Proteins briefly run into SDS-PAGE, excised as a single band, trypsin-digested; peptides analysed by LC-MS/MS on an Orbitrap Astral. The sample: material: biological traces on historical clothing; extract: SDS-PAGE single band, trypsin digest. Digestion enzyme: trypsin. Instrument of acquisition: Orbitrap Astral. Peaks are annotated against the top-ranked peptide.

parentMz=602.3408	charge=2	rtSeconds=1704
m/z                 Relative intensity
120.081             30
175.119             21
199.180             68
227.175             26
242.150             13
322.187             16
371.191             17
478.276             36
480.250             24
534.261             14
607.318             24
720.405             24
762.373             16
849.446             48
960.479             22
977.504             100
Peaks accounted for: 175.119 y1, 322.187 y2, 478.276 y4, 607.318 y5, 720.405 y6, 849.446 y7, 977.504 y8, 227.175 b2, 960.479 y8-NH3, 480.250 y8-H2O(2+), 199.180 a2, 242.150 internal-IQ, 371.191 internal-IQE, 120.081 imm. F
Possible identities:
* IIQELEGVFR - confident, 99%
Modified residues: none
Chemical formula: C55H90N14O16
Share of listed intensity explained: 94%
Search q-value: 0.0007
Order not fixed by the main ion series: G7-V8